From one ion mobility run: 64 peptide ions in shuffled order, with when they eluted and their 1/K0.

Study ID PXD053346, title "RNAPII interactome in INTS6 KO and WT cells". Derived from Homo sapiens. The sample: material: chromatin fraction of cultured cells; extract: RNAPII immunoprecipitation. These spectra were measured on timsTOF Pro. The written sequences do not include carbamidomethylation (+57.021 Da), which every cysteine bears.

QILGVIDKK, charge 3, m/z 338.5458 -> 1/K0 0.690, RT 16.6 min
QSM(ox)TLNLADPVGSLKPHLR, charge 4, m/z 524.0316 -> 1/K0 0.820, RT 26.7 min
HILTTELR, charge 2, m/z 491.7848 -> 1/K0 0.846, RT 14.7 min
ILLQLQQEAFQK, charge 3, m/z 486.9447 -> 1/K0 0.761, RT 30.1 min
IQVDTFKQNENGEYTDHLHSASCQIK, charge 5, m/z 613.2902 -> 1/K0 0.864, RT 18.3 min
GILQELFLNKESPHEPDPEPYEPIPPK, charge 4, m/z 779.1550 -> 1/K0 1.042, RT 35.0 min
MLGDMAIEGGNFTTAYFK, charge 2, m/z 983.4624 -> 1/K0 1.156, RT 37.3 min
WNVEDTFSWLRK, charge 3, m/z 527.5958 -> 1/K0 0.784, RT 37.5 min
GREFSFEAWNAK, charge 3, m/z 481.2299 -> 1/K0 0.777, RT 25.0 min
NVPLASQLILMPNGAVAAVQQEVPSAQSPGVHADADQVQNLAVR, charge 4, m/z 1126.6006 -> 1/K0 1.139, RT 41.0 min
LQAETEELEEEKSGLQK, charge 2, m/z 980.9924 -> 1/K0 1.163, RT 17.0 min
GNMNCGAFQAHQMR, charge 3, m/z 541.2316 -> 1/K0 0.816, RT 13.4 min
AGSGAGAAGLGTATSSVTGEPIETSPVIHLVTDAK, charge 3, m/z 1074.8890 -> 1/K0 1.122, RT 33.7 min
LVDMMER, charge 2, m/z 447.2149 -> 1/K0 0.800, RT 17.9 min
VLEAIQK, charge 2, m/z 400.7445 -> 1/K0 0.743, RT 13.1 min
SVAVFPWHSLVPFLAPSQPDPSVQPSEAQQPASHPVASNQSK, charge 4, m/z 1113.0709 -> 1/K0 1.003, RT 41.3 min
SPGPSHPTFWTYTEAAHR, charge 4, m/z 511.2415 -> 1/K0 0.800, RT 21.6 min
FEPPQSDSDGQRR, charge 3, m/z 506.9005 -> 1/K0 0.760, RT 9.4 min
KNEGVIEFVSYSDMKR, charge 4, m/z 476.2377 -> 1/K0 0.764, RT 24.1 min
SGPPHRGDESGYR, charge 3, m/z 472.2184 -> 1/K0 0.742, RT 5.5 min
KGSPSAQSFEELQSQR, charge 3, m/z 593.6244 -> 1/K0 0.825, RT 16.7 min
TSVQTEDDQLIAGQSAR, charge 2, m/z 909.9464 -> 1/K0 1.057, RT 18.2 min
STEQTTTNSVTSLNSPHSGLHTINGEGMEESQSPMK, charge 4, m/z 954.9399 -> 1/K0 0.957, RT 20.4 min
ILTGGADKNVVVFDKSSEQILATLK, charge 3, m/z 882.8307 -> 1/K0 1.135, RT 33.7 min
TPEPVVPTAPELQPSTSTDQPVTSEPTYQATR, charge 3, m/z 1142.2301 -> 1/K0 1.113, RT 28.5 min
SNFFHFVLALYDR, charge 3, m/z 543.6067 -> 1/K0 0.801, RT 42.4 min
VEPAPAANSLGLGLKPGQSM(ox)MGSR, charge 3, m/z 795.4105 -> 1/K0 0.942, RT 23.9 min
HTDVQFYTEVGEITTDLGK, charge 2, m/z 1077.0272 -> 1/K0 1.202, RT 34.8 min
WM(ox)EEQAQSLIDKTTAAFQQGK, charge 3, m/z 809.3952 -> 1/K0 0.926, RT 32.5 min
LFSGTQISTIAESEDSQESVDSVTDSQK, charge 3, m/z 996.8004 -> 1/K0 1.037, RT 29.8 min
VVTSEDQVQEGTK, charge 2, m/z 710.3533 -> 1/K0 0.933, RT 9.6 min
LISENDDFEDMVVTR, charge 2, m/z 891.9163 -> 1/K0 1.075, RT 30.2 min
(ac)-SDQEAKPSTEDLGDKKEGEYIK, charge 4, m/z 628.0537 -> 1/K0 0.858, RT 14.5 min
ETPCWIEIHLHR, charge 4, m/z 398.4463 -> 1/K0 0.696, RT 25.3 min
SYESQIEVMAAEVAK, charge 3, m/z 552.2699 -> 1/K0 0.828, RT 35.2 min
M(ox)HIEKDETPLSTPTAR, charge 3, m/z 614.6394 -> 1/K0 0.831, RT 12.0 min
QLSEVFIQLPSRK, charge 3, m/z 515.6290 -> 1/K0 0.819, RT 27.9 min
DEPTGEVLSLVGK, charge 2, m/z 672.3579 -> 1/K0 0.953, RT 31.8 min
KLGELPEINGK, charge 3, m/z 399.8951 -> 1/K0 0.715, RT 19.1 min
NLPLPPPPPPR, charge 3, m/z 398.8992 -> 1/K0 0.768, RT 24.4 min
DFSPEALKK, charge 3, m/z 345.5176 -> 1/K0 0.678, RT 15.9 min
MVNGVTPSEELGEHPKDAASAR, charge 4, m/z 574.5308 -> 1/K0 0.883, RT 15.0 min
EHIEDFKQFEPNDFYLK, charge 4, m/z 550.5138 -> 1/K0 0.859, RT 29.5 min
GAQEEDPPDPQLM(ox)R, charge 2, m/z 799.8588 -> 1/K0 0.989, RT 14.5 min
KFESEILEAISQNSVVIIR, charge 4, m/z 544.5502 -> 1/K0 0.783, RT 41.5 min
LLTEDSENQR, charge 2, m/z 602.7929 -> 1/K0 0.884, RT 10.7 min
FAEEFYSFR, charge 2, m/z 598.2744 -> 1/K0 0.869, RT 29.2 min
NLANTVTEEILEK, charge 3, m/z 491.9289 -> 1/K0 0.765, RT 33.4 min
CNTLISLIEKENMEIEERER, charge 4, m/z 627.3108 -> 1/K0 0.874, RT 35.0 min
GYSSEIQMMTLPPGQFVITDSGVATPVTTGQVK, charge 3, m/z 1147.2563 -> 1/K0 1.137, RT 41.7 min
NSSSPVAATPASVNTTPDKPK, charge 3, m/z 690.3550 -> 1/K0 0.953, RT 13.5 min
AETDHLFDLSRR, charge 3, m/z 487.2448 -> 1/K0 0.759, RT 20.3 min
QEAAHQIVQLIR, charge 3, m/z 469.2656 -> 1/K0 0.795, RT 22.4 min
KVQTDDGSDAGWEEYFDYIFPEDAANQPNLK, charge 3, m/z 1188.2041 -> 1/K0 1.098, RT 42.5 min
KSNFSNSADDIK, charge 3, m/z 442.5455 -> 1/K0 0.727, RT 9.6 min
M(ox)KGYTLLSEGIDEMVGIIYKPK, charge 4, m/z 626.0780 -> 1/K0 0.879, RT 42.5 min
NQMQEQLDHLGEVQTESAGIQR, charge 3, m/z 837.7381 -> 1/K0 0.944, RT 25.4 min
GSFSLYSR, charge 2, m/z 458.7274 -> 1/K0 0.804, RT 19.8 min
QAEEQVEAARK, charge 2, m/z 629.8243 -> 1/K0 0.900, RT 6.3 min
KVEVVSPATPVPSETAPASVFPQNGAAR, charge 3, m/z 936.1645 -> 1/K0 0.981, RT 26.4 min
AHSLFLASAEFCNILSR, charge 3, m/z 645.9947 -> 1/K0 0.837, RT 37.0 min
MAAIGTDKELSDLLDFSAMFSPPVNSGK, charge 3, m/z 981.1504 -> 1/K0 1.193, RT 42.8 min
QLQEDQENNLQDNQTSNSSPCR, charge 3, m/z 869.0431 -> 1/K0 0.912, RT 12.7 min
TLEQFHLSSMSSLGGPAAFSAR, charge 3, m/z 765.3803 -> 1/K0 0.897, RT 32.6 min